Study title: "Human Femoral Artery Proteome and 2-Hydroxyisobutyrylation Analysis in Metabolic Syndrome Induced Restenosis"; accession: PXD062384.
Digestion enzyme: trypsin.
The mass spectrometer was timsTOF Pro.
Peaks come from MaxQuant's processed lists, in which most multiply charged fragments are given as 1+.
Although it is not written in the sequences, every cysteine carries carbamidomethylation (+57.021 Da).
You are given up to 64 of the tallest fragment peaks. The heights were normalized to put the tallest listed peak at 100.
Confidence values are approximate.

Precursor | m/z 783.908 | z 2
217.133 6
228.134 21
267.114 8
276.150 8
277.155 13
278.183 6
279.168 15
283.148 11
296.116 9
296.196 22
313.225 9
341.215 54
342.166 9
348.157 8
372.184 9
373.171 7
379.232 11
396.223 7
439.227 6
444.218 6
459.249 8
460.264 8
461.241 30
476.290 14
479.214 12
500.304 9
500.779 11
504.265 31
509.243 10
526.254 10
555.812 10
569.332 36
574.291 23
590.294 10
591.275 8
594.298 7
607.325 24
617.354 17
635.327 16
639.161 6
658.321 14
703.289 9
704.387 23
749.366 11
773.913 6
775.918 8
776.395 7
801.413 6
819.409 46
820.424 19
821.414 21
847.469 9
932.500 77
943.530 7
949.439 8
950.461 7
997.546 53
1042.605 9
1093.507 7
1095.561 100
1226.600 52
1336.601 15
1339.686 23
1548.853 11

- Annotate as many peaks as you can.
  {"y_2+ +EK": 276.150, "y_4+ +DL": 504.265, "y_5+ +I": 617.354, "y_6+ +S": 704.387, "y_7+ +D": 819.409, "y_8+ +I": 932.500, "y_9+ +Y": 1095.561, "y_10+ +M": 1226.600, "y_11+ +L": 1339.686, "b_2+ +LN": 228.134, "b_3+ +L": 341.215, "b_5+ +MY": 635.327, "b_8+ +IDS": 950.461, "y_7-H2O+": 801.413, "a_3+": 313.225, "a_5+": 607.325, "internal-YI": 277.155, "internal-YIDS": 479.214}

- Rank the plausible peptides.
  LNLMYIDSIDLEK (confidence 99%)

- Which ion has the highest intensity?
  m/z 1095.561 is due to y_9+, that is, the last 9 residues (YIDSIDLEK), charge 1+.

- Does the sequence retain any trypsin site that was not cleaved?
  No missed sites.